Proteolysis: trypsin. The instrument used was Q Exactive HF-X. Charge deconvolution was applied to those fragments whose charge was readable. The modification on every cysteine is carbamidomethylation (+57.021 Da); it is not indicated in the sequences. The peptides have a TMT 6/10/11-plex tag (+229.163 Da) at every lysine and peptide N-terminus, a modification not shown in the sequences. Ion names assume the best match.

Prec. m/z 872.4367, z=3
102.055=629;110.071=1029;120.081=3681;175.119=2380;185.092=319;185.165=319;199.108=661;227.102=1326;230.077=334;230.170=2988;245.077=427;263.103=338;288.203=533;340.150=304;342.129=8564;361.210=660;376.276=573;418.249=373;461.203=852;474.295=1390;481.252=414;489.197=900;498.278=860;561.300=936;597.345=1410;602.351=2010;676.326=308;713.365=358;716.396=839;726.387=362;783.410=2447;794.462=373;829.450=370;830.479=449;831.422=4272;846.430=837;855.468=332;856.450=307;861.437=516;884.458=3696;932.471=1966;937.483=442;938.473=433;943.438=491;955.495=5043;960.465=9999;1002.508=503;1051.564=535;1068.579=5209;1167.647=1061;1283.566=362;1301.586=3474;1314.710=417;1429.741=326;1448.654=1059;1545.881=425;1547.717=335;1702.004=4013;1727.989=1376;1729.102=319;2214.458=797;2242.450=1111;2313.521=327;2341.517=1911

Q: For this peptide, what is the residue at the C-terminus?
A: Arginine, R.

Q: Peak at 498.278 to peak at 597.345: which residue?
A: Spacing 99.067 -> valine (V), residue mass 99.068.

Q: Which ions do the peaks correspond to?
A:
  175.119 y1 +R
  498.278 y4 +HSV
  597.345 y5 +V
  726.387 y6 +E
  783.410 y7 +G
  884.458 y8 +T
  955.495 y9 +A
  1068.579 y10 +I
  1167.647 y11 +V
  1314.710 y12 +F
  1429.741 y13 +D
  361.210 b1 +M
  474.295 b2 +L
  602.351 b3 +Q
  716.396 b4 +N
  831.422 b5 +D
  960.465 b6 +E
  1301.586 b9 +PED
  1448.654 b10 +F
  1547.717 b11 +V
  481.252 y4-NH3
  937.483 y9-H2O
  938.473 y9-NH3
  943.438 b6-NH3
  1283.566 b9-H2O
  932.471 a6
  199.108 EP-CO internal
  227.102 EP internal
  230.077 ND internal
  245.077 DE internal
  263.103 DF internal
  342.129 DEP internal
  489.197 PEDF internal
  102.055 imm E
  110.071 imm H
  120.081 imm F
  230.170 intact tag

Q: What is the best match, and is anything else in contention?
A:
1) MLQNDEPEDFVIATGEVHSVR (confidence 0.99)

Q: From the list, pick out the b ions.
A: b1, b2, b3, b4, b5, b6, b9, b10 and b11.

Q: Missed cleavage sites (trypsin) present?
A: None present.